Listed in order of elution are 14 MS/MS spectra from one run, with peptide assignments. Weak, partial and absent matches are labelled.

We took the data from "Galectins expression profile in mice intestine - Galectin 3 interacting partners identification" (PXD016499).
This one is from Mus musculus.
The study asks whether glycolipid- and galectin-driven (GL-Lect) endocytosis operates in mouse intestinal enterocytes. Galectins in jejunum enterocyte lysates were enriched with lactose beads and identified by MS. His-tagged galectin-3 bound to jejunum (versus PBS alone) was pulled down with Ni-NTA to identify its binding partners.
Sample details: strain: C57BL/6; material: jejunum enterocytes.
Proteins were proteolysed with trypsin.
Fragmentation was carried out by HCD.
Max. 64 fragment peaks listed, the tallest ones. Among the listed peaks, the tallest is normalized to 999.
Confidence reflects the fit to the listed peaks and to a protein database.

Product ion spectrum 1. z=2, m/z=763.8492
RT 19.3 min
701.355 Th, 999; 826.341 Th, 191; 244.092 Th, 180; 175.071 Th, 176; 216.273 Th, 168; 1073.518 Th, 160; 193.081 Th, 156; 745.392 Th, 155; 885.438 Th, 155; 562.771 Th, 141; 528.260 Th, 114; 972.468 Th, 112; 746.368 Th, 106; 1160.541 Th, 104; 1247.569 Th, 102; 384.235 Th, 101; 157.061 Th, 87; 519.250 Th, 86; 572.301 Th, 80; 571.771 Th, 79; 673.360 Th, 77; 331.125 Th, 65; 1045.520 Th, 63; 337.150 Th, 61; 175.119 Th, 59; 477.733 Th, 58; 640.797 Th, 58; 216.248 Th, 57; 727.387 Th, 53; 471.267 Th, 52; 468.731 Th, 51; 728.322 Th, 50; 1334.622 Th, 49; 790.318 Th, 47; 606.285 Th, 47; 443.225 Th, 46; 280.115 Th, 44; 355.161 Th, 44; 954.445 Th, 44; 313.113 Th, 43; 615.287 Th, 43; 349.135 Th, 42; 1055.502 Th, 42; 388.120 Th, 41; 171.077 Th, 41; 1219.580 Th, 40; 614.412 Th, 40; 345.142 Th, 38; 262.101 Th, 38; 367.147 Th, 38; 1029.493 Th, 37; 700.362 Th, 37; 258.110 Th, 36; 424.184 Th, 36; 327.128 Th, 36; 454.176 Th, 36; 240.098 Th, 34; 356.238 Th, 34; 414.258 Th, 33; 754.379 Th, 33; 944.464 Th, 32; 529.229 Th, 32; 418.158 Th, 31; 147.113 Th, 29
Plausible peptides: {"RQVSTEPSSTSSSSS": 0.99}
Peak annotations: y2-18 (175.07); y2 (193.08); y3-18 (262.10); y3 (280.12); y4-18 (349.14); a3 (356.24); y4 (367.15); b3 (384.24); b8^2 (443.23); y5 (454.18); b4 (471.27); b9-18^2 (477.73); b10-18^2 (528.26); b11-18^2 (571.77); b12-18^2 (615.29); a6 (673.36); b6 (701.36); y9 (826.34); b8 (885.44); b9 (972.47); a10 (1045.52); b10-18 (1055.50); b10 (1073.52); b11 (1160.54); b12 (1247.57); b13 (1334.62)

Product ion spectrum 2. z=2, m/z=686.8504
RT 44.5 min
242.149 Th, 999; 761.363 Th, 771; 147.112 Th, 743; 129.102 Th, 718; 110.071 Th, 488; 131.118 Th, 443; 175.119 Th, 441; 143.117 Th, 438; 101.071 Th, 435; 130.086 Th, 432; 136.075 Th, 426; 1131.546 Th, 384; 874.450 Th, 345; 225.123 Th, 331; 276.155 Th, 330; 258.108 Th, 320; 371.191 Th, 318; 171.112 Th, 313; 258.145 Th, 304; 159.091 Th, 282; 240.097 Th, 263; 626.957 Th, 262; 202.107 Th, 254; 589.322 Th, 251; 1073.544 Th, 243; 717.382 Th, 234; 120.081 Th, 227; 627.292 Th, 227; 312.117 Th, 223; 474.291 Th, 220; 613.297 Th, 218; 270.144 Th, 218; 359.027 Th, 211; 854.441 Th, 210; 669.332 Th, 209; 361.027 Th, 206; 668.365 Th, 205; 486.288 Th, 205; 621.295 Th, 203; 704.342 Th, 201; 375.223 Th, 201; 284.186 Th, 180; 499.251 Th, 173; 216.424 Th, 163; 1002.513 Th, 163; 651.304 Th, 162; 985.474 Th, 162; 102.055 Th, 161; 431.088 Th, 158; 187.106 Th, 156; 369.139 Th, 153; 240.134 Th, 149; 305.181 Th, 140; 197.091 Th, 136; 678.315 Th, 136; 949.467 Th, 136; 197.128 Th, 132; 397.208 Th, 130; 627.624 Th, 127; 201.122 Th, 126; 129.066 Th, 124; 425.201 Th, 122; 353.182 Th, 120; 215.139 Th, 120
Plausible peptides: {"LQEQLGN[+0.9840]DVVEK": 0.99}
Peak annotations: imm. Q (101.07); imm. E (102.06); y1-18 (129.10); y1-17 (130.09); y1 (147.11); b2-17 (225.12); b2 (242.15); y2-18 (258.15); y2 (276.16); b3-18 (353.18); b3 (371.19); y3 (375.22); y4 (474.29); b4 (499.25); y5 (589.32); y6 (704.34); y7 (761.36); y8 (874.45); y9-17 (985.47); y9 (1002.51); y10 (1131.55)

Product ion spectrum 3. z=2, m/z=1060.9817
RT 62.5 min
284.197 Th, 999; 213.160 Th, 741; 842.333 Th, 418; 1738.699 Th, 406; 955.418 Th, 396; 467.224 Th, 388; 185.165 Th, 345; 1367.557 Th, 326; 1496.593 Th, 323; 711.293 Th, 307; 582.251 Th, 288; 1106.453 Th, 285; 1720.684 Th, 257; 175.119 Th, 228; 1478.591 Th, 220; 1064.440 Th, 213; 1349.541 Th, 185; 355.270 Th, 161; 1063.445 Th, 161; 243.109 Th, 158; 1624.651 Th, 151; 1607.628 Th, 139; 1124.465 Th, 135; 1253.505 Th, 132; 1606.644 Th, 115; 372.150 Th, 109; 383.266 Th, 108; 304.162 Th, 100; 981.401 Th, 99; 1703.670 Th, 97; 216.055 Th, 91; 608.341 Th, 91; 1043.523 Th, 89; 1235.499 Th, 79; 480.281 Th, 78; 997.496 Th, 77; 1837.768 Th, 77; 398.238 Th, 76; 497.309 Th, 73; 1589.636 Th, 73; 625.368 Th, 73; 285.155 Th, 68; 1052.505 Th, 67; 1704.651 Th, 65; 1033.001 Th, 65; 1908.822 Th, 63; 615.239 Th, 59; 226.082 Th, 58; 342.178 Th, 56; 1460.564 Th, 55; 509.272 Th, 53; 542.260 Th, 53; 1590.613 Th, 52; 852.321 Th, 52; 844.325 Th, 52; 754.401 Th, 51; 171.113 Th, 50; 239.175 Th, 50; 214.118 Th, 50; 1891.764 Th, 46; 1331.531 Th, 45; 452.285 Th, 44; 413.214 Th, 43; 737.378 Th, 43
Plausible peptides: {"VLAVNQENEH[+15.9949]LM[+15.9949]EDYER": 0.75}
Peak annotations: int(AV) (171.11); y1 (175.12); a2 (185.17); b2 (213.16); int(VN) (214.12); int(NQ) (243.11); b3 (284.20); int(AVN) (285.16); y2 (304.16); int(VNQ) (342.18); a4 (355.27); int(NQE) (372.15); b4 (383.27); int(LAVN) (398.24); int(AVNQ) (413.21); y3 (467.22); b5-17 (480.28); b5 (497.31); y4 (582.25); b6-17 (608.34); b6 (625.37); y5 (711.29); b7-17 (737.38); b7 (754.40); b9 (997.50); y8-18 (1106.45); y8 (1124.47); y9-18 (1235.50); y9 (1253.51); y10-18 (1349.54); y10 (1367.56); y11-18 (1478.59); y11 (1496.59); y12-18 (1606.64); y12-17 (1607.63); y12 (1624.65); y13-18 (1720.68); y13 (1738.70); y14 (1837.77); y15-17 (1891.76)

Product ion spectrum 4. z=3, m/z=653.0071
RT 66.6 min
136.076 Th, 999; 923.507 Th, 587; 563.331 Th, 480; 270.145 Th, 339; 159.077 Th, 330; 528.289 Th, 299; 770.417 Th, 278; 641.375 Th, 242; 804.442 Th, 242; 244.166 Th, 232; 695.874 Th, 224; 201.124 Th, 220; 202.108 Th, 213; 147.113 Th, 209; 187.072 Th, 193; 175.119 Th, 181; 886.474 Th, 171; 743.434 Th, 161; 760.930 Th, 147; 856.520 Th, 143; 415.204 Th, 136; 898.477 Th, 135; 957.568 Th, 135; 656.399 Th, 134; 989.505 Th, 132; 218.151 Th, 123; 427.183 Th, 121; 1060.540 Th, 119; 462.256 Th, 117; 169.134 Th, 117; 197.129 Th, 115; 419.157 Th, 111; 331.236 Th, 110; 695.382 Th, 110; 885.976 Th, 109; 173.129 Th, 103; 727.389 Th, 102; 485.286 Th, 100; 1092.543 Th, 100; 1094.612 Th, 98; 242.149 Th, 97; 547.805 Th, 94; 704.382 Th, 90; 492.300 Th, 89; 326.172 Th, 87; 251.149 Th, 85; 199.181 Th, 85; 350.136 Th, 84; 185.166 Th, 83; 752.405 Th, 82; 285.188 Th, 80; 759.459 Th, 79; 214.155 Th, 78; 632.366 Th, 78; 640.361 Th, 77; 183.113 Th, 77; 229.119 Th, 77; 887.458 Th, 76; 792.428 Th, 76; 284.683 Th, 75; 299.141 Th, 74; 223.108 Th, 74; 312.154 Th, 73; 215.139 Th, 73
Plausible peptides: {"DAYSIQGQHTISPLDLAK": 0.99}
Peak annotations: imm. Y (136.08); y1 (147.11); a2 (159.08); b2 (187.07); int(TI-18) (197.13); y2-17 (201.12); int(IQ-28) (214.16); int(TI) (215.14); y2 (218.15); int(LD) (229.12); int(IQ) (242.15); int(PLD) (326.17); y3 (331.24); b3 (350.14); b4-18 (419.16); y12^2 (640.36); y6 (656.40); y13-18^2 (695.38); y13-17^2 (695.87); y13^2 (704.38); y7 (743.43); y14-17^2 (752.41); y14^2 (760.93); y15^2 (804.44); y8 (856.52); y16^2 (885.98); y16^2 M+1 (886.47); y9 (957.57); y10 (1094.61)

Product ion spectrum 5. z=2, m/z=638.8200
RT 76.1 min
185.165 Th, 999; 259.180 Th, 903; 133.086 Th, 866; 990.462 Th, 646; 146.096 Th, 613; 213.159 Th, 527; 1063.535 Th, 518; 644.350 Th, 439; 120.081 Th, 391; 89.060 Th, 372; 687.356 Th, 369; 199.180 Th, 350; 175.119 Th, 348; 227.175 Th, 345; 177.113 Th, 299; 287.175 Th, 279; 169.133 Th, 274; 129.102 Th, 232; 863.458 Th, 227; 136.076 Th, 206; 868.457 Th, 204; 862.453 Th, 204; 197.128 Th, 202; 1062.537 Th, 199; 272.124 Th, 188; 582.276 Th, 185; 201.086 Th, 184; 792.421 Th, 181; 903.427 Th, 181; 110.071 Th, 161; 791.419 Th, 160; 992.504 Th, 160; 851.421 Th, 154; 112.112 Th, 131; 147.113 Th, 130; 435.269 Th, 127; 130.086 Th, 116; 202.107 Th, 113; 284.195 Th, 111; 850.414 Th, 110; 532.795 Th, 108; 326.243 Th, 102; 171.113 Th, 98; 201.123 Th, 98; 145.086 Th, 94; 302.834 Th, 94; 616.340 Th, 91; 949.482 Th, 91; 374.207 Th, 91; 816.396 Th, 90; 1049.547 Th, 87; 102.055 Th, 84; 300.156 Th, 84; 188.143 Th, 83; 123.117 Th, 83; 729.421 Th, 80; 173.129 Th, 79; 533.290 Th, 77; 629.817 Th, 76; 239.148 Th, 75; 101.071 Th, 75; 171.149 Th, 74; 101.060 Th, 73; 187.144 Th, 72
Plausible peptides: {"[+26.0157]-IFSSEHDIFR": 0.35}
Peak annotations: imm. E (102.06); imm. H (110.07); a1 (112.11); imm. F (120.08); y1 (175.12); a2 (259.18); b2 (287.18); b3 (374.21); y3 (435.27); prec-18^2 (629.82); y5 (687.36); y6 (816.40); y7 (903.43); y8 (990.46)

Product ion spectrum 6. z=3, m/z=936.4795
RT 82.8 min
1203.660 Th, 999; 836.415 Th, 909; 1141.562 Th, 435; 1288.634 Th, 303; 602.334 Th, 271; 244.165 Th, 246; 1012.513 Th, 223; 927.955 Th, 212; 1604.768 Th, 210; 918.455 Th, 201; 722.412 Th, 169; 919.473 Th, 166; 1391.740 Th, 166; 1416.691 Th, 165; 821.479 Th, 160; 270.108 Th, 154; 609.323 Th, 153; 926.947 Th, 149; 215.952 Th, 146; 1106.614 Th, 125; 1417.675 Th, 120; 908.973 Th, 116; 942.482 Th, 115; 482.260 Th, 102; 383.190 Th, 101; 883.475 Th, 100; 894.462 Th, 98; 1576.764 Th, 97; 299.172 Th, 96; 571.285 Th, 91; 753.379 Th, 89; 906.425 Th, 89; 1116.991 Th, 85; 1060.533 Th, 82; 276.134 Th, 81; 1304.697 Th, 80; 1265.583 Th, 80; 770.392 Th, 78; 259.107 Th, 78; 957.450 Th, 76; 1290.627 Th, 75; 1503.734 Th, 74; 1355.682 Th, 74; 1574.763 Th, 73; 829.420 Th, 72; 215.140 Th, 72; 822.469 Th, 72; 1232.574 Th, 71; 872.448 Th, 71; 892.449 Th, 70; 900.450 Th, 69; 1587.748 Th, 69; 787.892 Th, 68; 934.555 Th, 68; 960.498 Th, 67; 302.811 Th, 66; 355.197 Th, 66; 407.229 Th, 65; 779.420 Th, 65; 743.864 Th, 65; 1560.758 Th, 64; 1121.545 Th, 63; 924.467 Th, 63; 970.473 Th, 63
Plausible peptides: {"ALNWERIEEFQSTPGDIVITTYPK": 0.99}
Peak annotations: int(IT) (215.14); y2 (244.17); int(PGD) (270.11); int(FQ) (276.13); b3 (299.17); int(PGDI) (383.19); y3 (407.23); int(PGDIV) (482.26); b9^2 (571.29); y11^2 (602.33); y5 (609.32); y6 (722.41); b6 (770.39); y7 (821.48); b7 (883.48); y8 (934.56); b8 (1012.51); y10 (1106.61); b9 (1141.56); y11 (1203.66); b10 (1288.63); y12 (1304.70); y13 (1391.74); b11 (1416.69); b12 (1503.73); a13 (1576.76); b13-17 (1587.75); b13 (1604.77)

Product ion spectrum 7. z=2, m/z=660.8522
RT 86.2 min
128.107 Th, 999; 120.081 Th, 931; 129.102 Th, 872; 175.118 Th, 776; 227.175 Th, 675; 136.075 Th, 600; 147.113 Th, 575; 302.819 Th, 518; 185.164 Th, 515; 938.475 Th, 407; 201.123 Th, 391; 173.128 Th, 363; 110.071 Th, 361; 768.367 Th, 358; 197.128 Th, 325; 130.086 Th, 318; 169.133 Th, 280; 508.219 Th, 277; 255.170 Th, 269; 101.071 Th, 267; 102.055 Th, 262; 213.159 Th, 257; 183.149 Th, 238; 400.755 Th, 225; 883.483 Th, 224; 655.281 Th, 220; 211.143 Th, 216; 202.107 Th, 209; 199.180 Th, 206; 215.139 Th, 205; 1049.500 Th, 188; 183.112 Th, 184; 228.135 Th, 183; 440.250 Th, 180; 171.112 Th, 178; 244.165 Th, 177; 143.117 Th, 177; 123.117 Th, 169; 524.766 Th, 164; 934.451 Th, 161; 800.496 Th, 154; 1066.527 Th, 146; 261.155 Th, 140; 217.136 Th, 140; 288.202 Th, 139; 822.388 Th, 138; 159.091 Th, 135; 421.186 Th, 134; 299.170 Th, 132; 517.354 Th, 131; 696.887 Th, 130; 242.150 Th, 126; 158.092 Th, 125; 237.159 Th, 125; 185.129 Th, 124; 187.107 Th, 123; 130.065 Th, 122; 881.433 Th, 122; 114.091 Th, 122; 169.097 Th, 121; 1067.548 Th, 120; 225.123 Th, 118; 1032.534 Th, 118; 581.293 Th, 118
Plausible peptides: {"[+42.0106]-LVQGILFSC[+57.0215]GGK": 0.85}
Peak annotations: imm. Q (101.07); imm. F (120.08); a1 (128.11); y1-18 (129.10); y1-17 (130.09); y1 (147.11); y2-17 (187.11); a2 (227.18); b2-18 (237.16); b2 (255.17); y3 (261.16); int(QGI) (299.17); y4 (421.19); b4 (440.25); y5 (508.22); y10-18^2 (524.77); y6 (655.28); y7 (768.37); b8-17 (883.48); y9 (938.48); y10-17 (1049.50); y10 (1066.53)

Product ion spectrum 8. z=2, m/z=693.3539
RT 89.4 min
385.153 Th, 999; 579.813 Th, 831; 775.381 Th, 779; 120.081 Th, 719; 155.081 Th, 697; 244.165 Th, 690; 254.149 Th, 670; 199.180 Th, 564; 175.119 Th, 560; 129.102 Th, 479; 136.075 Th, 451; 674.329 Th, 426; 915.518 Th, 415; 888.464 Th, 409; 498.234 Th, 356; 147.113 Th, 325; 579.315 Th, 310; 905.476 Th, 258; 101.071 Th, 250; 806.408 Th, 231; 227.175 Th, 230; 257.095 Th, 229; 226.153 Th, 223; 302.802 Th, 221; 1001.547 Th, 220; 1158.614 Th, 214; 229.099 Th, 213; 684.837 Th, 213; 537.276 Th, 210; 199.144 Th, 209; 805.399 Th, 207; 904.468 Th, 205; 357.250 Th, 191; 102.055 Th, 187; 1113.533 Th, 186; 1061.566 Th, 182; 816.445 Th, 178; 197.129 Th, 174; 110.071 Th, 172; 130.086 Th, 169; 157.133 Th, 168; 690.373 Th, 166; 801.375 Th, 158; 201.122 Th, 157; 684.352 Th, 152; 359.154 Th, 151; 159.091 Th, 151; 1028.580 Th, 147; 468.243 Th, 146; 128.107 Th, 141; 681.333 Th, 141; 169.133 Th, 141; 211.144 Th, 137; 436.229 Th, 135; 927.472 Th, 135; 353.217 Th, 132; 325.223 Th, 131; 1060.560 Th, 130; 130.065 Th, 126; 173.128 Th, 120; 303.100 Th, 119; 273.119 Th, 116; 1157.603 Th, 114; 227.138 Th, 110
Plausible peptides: {"C[+39.9949]LQLLTHTFNR": 0.75}
Peak annotations: imm. Q (101.07); imm. H (110.07); imm. F (120.08); y1 (175.12); a2 (229.10); b2 (257.10); b3 (385.15); y3 (436.23); b4 (498.23); y4 (537.28); y5 (674.33); prec-18^2 (684.35); prec-17^2 (684.84); y6 (775.38); y7 (888.46); y8 (1001.55)

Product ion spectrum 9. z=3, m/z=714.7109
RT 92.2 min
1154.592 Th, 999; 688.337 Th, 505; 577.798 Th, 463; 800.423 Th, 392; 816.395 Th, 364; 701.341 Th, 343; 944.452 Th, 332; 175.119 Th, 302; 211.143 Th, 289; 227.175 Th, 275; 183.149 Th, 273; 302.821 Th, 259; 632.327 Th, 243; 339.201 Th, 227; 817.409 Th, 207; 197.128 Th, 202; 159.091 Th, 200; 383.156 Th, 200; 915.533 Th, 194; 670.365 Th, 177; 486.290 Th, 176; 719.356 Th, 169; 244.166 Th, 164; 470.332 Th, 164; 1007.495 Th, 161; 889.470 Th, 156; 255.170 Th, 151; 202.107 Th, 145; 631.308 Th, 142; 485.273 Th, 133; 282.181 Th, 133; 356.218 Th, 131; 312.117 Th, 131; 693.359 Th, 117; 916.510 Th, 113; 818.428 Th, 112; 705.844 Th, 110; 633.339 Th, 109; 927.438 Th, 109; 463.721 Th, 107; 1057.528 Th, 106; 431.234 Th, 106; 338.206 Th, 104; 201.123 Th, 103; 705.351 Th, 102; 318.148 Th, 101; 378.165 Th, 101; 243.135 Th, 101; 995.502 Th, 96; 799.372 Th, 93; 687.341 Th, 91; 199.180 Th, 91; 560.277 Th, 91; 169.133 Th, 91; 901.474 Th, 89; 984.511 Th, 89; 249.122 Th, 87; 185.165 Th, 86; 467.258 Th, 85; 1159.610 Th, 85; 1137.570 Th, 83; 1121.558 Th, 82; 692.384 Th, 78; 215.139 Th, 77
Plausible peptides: {"[+42.0106]-LVTFESVAVPLQQGAEQQR": 0.85}
Peak annotations: int(VP-28) (169.13); y1 (175.12); int(PL-28) (183.15); int(VP) (197.13); int(VT) (201.12); int(PL) (211.14); a2 (227.18); int(TF) (249.12); b2 (255.17); b3-18 (338.21); int(PLQ) (339.20); b3 (356.22); int(TFE) (378.17); y3 (431.23); y8-18^2 (463.72); int(PLQQ) (467.26); b4-18 (485.27); y4 (560.28); y10^2 (577.80); y5 (631.31); b5 (632.33); y6 (688.34); b6-18 (701.34); b6 (719.36); y7-17 (799.37); b7-18 (800.42); y7 (816.40); b7 (818.43); b8 (889.47); y8 (944.45); y9 (1057.53); y10-17 (1137.57); y10 (1154.59)

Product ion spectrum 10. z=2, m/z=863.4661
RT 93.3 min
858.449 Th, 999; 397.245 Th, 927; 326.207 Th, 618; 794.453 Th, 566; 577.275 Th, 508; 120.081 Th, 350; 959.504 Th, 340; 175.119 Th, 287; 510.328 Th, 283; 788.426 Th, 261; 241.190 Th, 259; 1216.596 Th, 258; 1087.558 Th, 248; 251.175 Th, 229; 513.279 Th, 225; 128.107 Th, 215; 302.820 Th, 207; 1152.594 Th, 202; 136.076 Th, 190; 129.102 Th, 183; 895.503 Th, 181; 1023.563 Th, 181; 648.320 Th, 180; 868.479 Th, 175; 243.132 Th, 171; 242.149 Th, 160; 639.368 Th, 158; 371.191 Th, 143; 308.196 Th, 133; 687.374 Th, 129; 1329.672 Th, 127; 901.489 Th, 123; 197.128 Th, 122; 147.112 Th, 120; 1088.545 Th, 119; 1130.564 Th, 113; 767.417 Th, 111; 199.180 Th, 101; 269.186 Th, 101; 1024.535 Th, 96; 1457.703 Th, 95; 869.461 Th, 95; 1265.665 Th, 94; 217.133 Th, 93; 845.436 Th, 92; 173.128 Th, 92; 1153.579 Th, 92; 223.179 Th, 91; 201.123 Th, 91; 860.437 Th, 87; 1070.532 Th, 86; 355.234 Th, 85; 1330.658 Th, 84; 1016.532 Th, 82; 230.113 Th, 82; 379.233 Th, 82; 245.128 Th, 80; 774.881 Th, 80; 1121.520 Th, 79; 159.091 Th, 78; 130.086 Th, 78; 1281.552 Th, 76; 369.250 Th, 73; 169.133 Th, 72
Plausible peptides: {"[+42.0106]-LLGALEQTPLAPM[+15.9949]ASR": 0.85, "[+42.0106]-LLGALEQTPLAP[+15.9949]MASR": 0.05}
Peak annotations (top candidate): a1 (128.11); y1 (175.12); int(QT) (230.11); a2 (241.19); int(LGA) (242.15); int(LE) (243.13); y2-17 (245.13); b2-18 (251.18); b2 (269.19); b3-18 (308.20); b3 (326.21); int(LGAL) (355.23); a4 (369.25); int(LEQ) (371.19); b4-18 (379.23); b4 (397.25); b5 (510.33); y5-64 (513.28); y5 (577.28); b6 (639.37); y6 (648.32); b7 (767.42); y8-64 (794.45); y8 (858.45); b8 (868.48); y9-64 (895.50); y9 (959.50); y10-64 (1023.56); y10-17 (1070.53); y10 (1087.56); y11-64 (1152.59); y11 (1216.60); y12 (1329.67)

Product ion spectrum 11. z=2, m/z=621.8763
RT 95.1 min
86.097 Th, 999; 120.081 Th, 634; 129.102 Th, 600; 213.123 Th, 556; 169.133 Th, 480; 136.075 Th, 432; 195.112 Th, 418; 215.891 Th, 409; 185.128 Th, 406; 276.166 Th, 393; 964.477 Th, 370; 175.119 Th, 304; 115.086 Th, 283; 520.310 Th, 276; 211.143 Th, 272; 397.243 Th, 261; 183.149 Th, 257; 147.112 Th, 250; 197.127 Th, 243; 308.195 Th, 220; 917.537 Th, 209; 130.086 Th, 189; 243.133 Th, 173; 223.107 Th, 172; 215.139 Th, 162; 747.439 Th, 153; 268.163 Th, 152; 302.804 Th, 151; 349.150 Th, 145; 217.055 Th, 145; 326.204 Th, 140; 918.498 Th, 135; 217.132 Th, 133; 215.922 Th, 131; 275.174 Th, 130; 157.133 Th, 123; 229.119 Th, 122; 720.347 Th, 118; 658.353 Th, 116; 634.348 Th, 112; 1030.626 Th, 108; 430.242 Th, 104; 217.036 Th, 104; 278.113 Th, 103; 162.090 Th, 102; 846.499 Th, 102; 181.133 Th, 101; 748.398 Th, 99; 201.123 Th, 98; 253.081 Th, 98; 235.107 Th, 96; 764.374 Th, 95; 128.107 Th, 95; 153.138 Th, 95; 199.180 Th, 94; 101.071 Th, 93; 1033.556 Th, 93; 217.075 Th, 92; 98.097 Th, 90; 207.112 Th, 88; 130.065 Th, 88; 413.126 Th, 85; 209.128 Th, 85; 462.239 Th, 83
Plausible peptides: {"[+26.0157]-VSLAVLNPYIK": 0.85}
Peak annotations: imm. L/I (86.10); a1 (98.10); y1-18 (129.10); y1-17 (130.09); imm. Y (136.08); y1 (147.11); a2 (185.13); b2-18 (195.11); b2 (213.12); b3-18 (308.20); b3 (326.20); b4 (397.24); y4 (520.31); y5 (634.35); y6 (747.44); y7 (846.50); y8 (917.54); y9 (1030.63)

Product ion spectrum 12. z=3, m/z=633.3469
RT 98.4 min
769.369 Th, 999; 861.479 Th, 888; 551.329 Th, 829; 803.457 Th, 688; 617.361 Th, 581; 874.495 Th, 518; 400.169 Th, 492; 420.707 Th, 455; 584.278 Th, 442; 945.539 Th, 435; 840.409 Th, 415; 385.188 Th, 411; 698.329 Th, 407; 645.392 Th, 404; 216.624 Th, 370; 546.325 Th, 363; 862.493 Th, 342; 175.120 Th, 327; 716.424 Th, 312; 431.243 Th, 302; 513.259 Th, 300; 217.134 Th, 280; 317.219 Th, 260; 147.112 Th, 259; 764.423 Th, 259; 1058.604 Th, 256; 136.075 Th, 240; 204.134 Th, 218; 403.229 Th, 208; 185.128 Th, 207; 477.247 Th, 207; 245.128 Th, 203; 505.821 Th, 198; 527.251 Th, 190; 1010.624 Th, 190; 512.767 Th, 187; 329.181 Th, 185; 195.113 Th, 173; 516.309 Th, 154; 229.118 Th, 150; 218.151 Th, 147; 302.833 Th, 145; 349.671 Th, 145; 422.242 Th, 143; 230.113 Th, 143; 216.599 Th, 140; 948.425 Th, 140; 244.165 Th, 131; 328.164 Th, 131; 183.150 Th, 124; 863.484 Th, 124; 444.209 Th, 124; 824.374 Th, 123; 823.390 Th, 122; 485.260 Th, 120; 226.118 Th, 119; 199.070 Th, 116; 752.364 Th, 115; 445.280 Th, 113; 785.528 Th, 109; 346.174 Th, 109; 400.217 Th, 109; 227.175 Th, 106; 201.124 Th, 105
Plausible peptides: {"[+42.0106]-LEDIANAALAASAVTQVAK": 0.65}
Peak annotations: y1 (147.11); y2-17 (201.12); y2 (218.15); int(AAS) (230.11); y3 (317.22); int(ANAA) (328.16); int(VTQ) (329.18); b3 (400.17); int(AVTQ) (400.22); y4 (445.28); a4 (485.26); b4 (513.26); y5 (546.33); y6 (645.39); b6 (698.33); y7 (716.42); b7 (769.37); y8 (803.46); b8-17 (823.39); b8 (840.41); y9 (874.50); y10 (945.54); y11 (1058.60)

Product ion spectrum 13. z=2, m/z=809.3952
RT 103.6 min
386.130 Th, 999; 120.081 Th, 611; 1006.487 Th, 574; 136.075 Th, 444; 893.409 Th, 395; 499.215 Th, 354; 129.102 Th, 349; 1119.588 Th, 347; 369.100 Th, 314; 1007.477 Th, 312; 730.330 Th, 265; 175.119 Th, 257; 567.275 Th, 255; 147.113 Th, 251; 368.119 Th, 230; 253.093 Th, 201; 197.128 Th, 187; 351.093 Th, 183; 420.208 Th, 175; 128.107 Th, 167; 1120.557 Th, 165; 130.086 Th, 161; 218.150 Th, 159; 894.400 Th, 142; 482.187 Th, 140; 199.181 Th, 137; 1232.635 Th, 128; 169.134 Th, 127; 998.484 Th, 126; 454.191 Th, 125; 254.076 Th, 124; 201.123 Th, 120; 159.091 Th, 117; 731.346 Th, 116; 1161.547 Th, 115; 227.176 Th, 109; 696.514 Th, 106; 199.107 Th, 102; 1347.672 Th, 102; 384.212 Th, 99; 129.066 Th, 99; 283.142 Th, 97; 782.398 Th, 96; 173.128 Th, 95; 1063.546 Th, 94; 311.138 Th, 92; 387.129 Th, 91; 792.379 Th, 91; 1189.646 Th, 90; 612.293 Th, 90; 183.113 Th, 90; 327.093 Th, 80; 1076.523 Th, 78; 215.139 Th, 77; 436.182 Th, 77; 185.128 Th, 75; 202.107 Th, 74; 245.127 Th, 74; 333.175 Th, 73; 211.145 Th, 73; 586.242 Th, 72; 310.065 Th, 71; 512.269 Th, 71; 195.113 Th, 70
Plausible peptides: {"[+42.0106]-NNDLILYYFSDAK": 0.70}
Peak annotations: imm. F (120.08); a1 (129.07); y1-18 (129.10); y1-17 (130.09); imm. Y (136.08); y1 (147.11); int(LI-28) (199.18); y2-17 (201.12); y2 (218.15); int(LI) (227.18); b2-18 (253.09); b2-17 (254.08); int(YF-28) (283.14); int(YF) (311.14); y3 (333.18); b3-18 (368.12); b3-17 (369.10); b3 (386.13); y4 (420.21); b4-17 (482.19); b4 (499.22); y5 (567.28); b5 (612.29); y6 (730.33); y7 (893.41); y8 (1006.49); y9 (1119.59); y10 (1232.64); y11 (1347.67)

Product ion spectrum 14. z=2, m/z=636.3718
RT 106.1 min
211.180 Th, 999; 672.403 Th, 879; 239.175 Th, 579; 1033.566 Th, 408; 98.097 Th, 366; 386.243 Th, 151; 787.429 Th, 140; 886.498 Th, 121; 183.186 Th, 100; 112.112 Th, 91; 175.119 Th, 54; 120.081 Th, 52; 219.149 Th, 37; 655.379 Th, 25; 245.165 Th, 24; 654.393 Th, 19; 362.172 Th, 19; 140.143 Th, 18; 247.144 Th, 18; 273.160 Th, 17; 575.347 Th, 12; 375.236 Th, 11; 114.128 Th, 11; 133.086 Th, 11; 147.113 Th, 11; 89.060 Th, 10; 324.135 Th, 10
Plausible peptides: {"[+26.0157]-IVFVDPSLTVR": 0.85}
Peak annotations: a1 (112.11); imm. F (120.08); y1 (175.12); a2 (211.18); int(VF-28) (219.15); b2 (239.18); int(VF) (247.14); int(FVD) (362.17); y3 (375.24); b3 (386.24); y5 (575.35); y6-18 (654.39); y6-17 (655.38); y6 (672.40); y7 (787.43); y8 (886.50); y9 (1033.57)